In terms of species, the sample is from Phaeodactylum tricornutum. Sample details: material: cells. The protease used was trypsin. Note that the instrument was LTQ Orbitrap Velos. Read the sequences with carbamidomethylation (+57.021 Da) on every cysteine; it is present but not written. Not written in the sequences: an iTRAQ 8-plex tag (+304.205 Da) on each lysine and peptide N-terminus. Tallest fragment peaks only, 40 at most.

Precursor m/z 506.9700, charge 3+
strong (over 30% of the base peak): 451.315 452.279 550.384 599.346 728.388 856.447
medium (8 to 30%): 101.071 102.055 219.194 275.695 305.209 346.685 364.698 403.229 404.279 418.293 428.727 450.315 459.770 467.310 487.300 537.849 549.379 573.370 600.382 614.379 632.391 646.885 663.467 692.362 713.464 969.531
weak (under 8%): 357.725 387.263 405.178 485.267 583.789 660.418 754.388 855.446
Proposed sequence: FFEQIVK, probability 90%
Molecular formula: C59[13C]14H115N15[15N]2O17
Intensity explained: 60%
Backbone bonds with an ion: 6 of 6
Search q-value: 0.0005
From protein: Uncharacterized protein (PTTT1_LOCUS23331, A0A8J9X3L5)
Residues whose order the peaks leave open: none
Annotation: 550.384: y2, 856.447: b4, 451.315: y1, 452.279: b1, 728.388: b3, 599.346: b2, 969.531: b5, 663.467: y3, 275.695: y2^2, 305.209: whole tag, 101.071: imm Q, 102.055: imm E, 405.178: int(FEQ)